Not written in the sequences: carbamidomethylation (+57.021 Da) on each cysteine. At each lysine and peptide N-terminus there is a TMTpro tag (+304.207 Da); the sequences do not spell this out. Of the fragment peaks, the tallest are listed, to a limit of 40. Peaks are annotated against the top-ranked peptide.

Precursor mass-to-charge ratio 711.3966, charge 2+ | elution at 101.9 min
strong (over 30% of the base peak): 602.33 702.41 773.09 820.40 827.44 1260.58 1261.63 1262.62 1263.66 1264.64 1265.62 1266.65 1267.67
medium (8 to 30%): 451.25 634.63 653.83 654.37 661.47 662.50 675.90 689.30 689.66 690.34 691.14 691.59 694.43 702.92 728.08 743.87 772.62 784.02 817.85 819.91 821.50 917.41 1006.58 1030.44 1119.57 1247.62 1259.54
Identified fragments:
602.33 y4
917.41 y6 +WE
1030.44 y7 +L
820.40 b4
1006.58 b5 +W
1119.57 b6 +L
1247.62 b7 +Q
702.41 prec-H2O²⁺
821.50 b4+i
Assignment: SLWEWLQR, probability 0.99
Modified residues: only the fixed ones; Chemical formula: C61[13C]7H101N15[15N]2O16; Monoisotopic mass: 1420.7788 Da; Explained intensity: 28%; Cleavages seen: 6 of 7; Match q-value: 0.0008; Order not shown by the fragments: W3-E4

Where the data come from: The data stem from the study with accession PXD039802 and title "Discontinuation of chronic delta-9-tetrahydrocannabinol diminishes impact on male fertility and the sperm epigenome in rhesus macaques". Material from Macaca mulatta was analysed. The peptides result from digestion with trypsin. Instrument | Orbitrap Fusion. The fragment scans are low resolution (about ±0.5 m/z).